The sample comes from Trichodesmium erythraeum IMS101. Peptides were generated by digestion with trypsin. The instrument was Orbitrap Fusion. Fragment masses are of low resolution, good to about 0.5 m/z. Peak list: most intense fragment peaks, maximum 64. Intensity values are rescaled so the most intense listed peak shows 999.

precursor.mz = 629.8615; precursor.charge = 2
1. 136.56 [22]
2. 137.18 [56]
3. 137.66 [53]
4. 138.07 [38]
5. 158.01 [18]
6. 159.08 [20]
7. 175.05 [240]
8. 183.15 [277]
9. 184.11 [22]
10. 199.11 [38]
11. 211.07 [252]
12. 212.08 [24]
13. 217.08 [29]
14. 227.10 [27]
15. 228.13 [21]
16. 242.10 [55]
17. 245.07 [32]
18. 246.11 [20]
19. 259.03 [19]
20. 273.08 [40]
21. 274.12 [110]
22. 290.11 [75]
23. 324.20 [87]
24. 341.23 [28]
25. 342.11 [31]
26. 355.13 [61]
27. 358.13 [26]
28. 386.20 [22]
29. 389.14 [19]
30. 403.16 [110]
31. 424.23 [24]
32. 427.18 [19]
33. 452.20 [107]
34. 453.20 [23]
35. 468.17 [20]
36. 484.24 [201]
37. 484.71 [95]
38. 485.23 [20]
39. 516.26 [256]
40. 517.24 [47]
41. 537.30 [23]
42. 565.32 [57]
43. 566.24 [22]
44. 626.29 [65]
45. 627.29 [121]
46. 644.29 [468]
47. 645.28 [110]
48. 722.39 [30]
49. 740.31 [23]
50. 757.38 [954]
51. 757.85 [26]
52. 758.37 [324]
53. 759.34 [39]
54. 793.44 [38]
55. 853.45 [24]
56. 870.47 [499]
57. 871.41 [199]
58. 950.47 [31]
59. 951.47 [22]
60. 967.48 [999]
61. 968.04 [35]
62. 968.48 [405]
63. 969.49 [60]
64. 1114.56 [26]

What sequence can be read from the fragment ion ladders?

The precursor has m/z 629.8615 and charge 2+, which gives a neutral mass of 1257.708 Da.

y series (read from the C-terminus; start 19.018, water plus a proton):
y1 175.05: +156.03 = R
y2 290.11: +115.06 = D
y3 403.16: +113.05 = L/I
y4 516.26: +113.10 = L/I
y5 644.29: +128.03 = K/Q
y6 757.38: +113.09 = L/I
y7 870.47: +113.09 = L/I
y8 967.48: +97.01 = P
y9 1114.56: +147.08 = F
Step from the final y ion to the whole peptide (MH+): 144.16 = a gap that fits G + S (order open)

For the b series, read from the N-terminus and start from a proton (1.007):
b ion 389.14: +388.13 = a gap, not read here
b ion 969.49: +580.35 = a gap, not read here
The gap from the last b ion to the whole peptide (MH+, less water) is 271.22, which corresponds to a gap that fits D + R (order open)

Partial sequence: <gap 144.16>FPLL(K/Q)LLDR. I and L are not distinguished.

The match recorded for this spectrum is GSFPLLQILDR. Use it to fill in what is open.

- GS: calculated 144.053, observed 144.16
Peptide mass: 1257.708 Da (calculated).

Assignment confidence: high
What each peak is:
158.01 → y1-NH3
175.05 → y1
273.08 → y2-NH3
274.12 → b3-H2O
290.11 → y2
386.20 → y3-NH3
389.14 → b4
403.16 → y3
484.71 → y8 2+
516.26 → y4
517.24 → y4 iso1
626.29 → y5-H2O
627.29 → y5-NH3
644.29 → y5
645.28 → y5 iso1
740.31 → y6-NH3
757.38 → y6
853.45 → y7-NH3
870.47 → y7
871.41 → y7 iso1
950.47 → y8-NH3
967.48 → y8
969.49 → b9
1114.56 → y9